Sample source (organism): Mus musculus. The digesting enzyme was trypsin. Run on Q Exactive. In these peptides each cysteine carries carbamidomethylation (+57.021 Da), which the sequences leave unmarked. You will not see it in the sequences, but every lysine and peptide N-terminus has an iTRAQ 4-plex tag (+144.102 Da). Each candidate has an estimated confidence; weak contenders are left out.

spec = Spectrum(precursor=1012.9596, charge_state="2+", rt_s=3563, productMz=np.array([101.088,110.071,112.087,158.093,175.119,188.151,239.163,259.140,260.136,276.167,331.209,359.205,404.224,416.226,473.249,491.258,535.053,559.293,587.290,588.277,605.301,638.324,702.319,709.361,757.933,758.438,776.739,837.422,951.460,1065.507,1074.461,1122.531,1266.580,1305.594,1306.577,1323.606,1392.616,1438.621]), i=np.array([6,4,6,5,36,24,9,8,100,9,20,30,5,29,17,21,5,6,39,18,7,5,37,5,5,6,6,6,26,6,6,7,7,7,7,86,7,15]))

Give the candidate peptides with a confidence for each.
1. DVGGNN[Deamidated]GGSGNGGGAAFSQTR (confident)

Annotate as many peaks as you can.
immonium R-NH3 (112.087), y1-NH3 (158.093), y1 (175.119), y2-NH3 (259.140), b1 (260.136), y2 (276.167), a2 (331.209), b2 (359.205), y3 (404.224), b3 (416.226), b4 (473.249), y4 (491.258), a5 (559.293), b5 (587.290), y5 (638.324), b6 (702.319), y6 (709.361), y8 (837.422), y10 (951.460), y11 (1065.507), b11 (1074.461), y12 (1122.531), y14 (1266.580), y15-H2O (1305.594), y15-NH3 (1306.577), y15 (1323.606), y16 (1438.621)

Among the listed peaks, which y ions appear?
y1, y2, y3, y4, y5, y6, y8, y10, y11, y12, y14, y15 and y16.

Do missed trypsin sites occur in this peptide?
None.

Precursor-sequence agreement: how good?
That is an error of -0.9 ppm, since the calculated m/z is 1012.9606.

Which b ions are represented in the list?
b1, b2, b3, b4, b5, b6 and b11.